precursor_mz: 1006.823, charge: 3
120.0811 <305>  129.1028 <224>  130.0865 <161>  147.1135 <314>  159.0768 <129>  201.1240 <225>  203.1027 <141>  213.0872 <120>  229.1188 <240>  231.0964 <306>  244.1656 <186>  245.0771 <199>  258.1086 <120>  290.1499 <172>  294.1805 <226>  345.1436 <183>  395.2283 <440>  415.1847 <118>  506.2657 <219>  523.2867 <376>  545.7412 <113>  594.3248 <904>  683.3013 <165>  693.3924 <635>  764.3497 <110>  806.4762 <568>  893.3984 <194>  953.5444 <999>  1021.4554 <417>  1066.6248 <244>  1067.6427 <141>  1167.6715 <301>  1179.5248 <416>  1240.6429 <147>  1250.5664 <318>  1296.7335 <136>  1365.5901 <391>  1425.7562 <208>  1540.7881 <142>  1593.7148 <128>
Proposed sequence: TEFRETEQSAADLDEETLFLVAQTFK
Confidence in the match: 99%
Mods: none; Share of listed intensity explained: 91%; Bonds covered: 19 of 25; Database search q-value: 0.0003; Protein's organism: Bacillus subtilis; Residues the ladder does not order: T1-E2, F3-T6, S9-A10
Identified fragments: {"147.1135": "y1", "294.1805": "y2", "395.2283": "y3", "523.2867": "y4", "594.3248": "y5", "693.3924": "y6", "806.4762": "y7", "953.5444": "y8", "1066.6248": "y9", "1167.6715": "y10", "1425.7562": "y12", "1540.7881": "y13", "231.0964": "b2", "764.3497": "b6", "893.3984": "b7", "1021.4554": "b8", "1179.5248": "b10", "1250.5664": "b11", "1365.5901": "b12", "683.3013": "b12++", "1593.7148": "b14", "129.1028": "y1-H2O", "130.0865": "y1-NH3", "506.2657": "y4-NH3", "213.0872": "b2-H2O", "545.7412": "b9-H2O++", "203.1027": "a2", "159.0768": "internal SA", "201.1240": "internal DL-CO", "229.1188": "internal DL", "245.0771": "internal DE", "258.1086": "internal EQ", "415.1847": "internal ADLD", "120.0811": "imm(F)"}

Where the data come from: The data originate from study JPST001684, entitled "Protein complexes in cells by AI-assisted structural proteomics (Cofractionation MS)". Sample origin: Bacillus subtilis subsp. subtilis str. 168. Peptides were produced with trypsin as the protease. Recorded on Q Exactive.